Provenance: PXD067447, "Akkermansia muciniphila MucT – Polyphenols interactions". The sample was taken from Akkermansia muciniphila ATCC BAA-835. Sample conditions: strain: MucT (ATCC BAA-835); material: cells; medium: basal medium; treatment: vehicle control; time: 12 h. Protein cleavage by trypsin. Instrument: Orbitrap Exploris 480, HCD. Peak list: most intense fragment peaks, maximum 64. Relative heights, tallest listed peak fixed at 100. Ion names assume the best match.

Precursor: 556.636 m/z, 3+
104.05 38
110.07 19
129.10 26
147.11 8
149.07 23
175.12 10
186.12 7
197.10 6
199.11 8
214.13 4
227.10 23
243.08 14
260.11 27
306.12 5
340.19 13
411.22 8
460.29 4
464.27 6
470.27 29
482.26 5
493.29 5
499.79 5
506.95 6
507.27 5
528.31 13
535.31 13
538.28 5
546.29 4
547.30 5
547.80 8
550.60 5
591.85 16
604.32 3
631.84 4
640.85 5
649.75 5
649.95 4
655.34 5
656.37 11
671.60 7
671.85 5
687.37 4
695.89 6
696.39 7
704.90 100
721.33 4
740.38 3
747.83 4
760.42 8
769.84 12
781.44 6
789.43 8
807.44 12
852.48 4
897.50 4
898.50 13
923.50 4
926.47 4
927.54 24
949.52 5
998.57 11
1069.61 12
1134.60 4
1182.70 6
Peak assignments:
  147.11 y1 +K
  460.29 y4 +GQK
  927.54 y8
  464.27 y8++
  998.57 y9 +A
  499.79 y9++
  1069.61 y10 +A
  535.31 y10++
  1182.70 y11 +L
  591.85 y11++
  656.37 y12++ +E
  704.90 y13++ +P
  470.27 y13+++
  260.11 b2 +MQ
  547.30 b10++
  129.10 y1-H2O
  695.89 y13-H2O++
  696.39 y13-NH3++
  760.42 y14-NH3++
  243.08 b2-NH3
  538.28 b10-H2O++
  199.11 int PE-CO
  227.10 int PE
  340.19 int PEL
  411.22 int PELA
  482.26 int PELAA
  104.05 immonium M
Leading candidate: MQPELAAPVRDGQKK
Conf.: firm, 99%
Mods: none; Calculated mass: 1666.8825 Da; Cleavages seen: 9 of 14; Protein match: Efflux transporter, RND family, MFP subunit (Amuc_0102, B2ULQ3); Location: 354-368; Organism: Akkermansia muciniphila; Order taken from the database: M1-Q2, P8-R10, G12-K14